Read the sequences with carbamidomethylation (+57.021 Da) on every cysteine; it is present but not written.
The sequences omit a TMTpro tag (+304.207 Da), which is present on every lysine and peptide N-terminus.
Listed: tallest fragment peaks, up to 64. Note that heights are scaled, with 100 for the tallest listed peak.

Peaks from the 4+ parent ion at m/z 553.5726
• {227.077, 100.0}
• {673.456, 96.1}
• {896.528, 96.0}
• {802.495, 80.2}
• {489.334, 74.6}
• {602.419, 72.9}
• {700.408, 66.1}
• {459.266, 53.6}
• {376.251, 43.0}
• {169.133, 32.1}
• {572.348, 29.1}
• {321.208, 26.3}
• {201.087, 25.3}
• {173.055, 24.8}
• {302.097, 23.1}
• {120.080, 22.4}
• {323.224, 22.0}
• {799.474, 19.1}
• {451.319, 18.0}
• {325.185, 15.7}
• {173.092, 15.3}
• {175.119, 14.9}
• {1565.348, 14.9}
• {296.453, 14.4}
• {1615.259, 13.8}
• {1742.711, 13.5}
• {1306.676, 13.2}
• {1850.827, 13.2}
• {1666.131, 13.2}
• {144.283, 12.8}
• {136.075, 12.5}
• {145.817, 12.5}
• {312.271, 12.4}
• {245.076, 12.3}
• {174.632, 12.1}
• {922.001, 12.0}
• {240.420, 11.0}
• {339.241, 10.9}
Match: AILAEVGDEIPVQLGGGIR [confident]
PTMs: only the fixed ones
Elemental formula: C92[13C]7H168N24[15N]2O30
Theoretical neutral mass: 2210.2595 Da
Share of listed intensity explained: 65%
Bonds covered: 11 of 18
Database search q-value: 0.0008
Measured neutral mass: 2210.261 Da
Order not shown by the fragments: V6-I10, G15-I18
Fragment matches:
y1: 175.119
y5: 459.266
y6: 572.348
y7: 700.408
y8: 799.474
y9: 896.528
b1: 376.251
b2: 489.334
b3: 602.419
b4: 673.456
b5: 802.495
internal GD: 173.055
internal AE-CO: 173.092
internal AE: 201.087
internal DE: 245.076
internal GDE: 302.097
internal PVQ: 325.185

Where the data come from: For digestion, trypsin was used. The mass spectrometer used for acquisition was Orbitrap Exploris 480. Fragment m/z values are singly charged equivalents where a charge could be assigned, and as recorded otherwise.